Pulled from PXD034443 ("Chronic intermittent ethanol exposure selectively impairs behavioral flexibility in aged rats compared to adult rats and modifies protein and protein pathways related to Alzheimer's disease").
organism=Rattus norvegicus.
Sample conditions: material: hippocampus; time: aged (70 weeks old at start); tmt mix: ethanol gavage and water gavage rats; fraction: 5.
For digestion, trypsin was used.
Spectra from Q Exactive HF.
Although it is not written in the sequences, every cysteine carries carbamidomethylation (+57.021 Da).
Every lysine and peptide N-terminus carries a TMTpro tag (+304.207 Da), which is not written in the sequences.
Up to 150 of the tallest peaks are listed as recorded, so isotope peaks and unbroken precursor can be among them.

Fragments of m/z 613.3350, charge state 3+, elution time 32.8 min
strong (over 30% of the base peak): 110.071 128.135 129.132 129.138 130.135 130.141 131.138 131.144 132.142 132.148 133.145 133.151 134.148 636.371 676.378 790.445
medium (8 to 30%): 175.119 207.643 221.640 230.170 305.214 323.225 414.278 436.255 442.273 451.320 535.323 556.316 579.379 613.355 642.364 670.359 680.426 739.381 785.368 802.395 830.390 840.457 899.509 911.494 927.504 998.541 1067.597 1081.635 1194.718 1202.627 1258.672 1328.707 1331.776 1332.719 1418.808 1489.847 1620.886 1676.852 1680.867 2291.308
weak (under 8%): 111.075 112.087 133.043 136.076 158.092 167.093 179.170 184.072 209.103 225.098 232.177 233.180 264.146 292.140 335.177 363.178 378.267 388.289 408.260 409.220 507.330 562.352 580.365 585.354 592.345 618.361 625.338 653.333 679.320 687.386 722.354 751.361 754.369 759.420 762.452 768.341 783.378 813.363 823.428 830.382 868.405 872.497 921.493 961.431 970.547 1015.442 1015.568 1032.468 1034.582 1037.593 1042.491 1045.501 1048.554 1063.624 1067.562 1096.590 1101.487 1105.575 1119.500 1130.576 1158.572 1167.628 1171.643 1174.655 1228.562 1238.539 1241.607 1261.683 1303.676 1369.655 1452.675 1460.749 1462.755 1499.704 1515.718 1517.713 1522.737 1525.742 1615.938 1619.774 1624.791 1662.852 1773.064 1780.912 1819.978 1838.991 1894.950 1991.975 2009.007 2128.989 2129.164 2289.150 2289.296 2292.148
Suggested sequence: MVTPGHACTQK
Reliability: 99%
Mods: only the fixed ones
Formula: C66[13C]14H134N18[15N]4O22S2
Calculated monoisotopic mass: 1836.9836 Da
Mass error: -0.2 ppm
Explained intensity: 68%
Bond coverage: 10 of 10
Measured neutral mass: 1836.983 Da
Annotation: imm. H = 110.071, imm. H+i = 111.075, reporter = 128.135, reporter = 129.132, reporter = 129.138, reporter = 130.135, reporter = 130.141, reporter = 131.138, reporter = 131.144, reporter = 132.142, reporter = 132.148, imm. C(cam) = 133.043, reporter = 133.145, reporter = 133.151, reporter = 134.148, internal-PGH = 292.140, intact tag = 305.214, internal-PGHA = 363.178, a1 = 408.260, b1 = 436.255, y1 = 451.320, a2 = 507.330, b2 = 535.323, y2-NH3 = 562.352, y2 = 579.379, b3-H2O = 618.361, b3 = 636.371, y3 = 680.426, a5 = 762.452, b5 = 790.445, y4-NH3 = 823.428, y4 = 840.457, a6 = 899.509, y5 = 911.494, b6 = 927.504, a7 = 970.547, b7 = 998.541, y6 = 1048.554, y7 = 1105.575, a8 = 1130.576, b8 = 1158.572, y8 = 1202.627, b9-H2O = 1241.607, y9 = 1303.676